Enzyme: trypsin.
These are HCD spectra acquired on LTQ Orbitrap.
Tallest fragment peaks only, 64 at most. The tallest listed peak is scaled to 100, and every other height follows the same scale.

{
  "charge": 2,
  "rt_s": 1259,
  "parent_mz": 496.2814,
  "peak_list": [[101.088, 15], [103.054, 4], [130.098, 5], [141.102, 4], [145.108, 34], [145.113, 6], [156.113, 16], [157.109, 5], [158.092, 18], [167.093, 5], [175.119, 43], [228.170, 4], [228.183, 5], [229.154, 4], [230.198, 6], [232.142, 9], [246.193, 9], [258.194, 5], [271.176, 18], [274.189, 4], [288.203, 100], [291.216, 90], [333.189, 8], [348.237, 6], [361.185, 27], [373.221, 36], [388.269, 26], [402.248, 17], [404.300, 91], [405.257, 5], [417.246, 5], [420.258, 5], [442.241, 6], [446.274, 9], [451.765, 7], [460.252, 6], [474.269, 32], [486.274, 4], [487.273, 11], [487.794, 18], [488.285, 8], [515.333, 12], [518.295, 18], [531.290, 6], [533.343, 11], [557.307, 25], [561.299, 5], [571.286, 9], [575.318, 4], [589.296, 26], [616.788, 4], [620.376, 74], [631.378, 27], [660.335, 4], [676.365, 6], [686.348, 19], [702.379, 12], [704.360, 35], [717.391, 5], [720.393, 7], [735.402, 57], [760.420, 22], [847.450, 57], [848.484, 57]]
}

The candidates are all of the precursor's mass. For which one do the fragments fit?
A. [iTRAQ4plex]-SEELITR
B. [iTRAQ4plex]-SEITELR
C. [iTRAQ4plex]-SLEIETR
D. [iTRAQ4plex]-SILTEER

Choice B, [iTRAQ4plex]-SEITELR. Totals of matched b and y ions: 5 for A, 11 for B, 5 for C and 3 for D.

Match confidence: 0.99
Peak assignments:
tag ion	145.108
y1-18	157.109
y1-17	158.092
y1	175.119
b1	232.142
y2-17	271.176
y2	288.203
a2	333.189
b2	361.185
y3	417.246
a3	446.274
b3	474.269
prec-18(2+)	487.273
y4	518.295
b4-18	557.307
b4	575.318
y5	631.378
a5	676.365
b5-18	686.348
b5	704.360
y6	760.420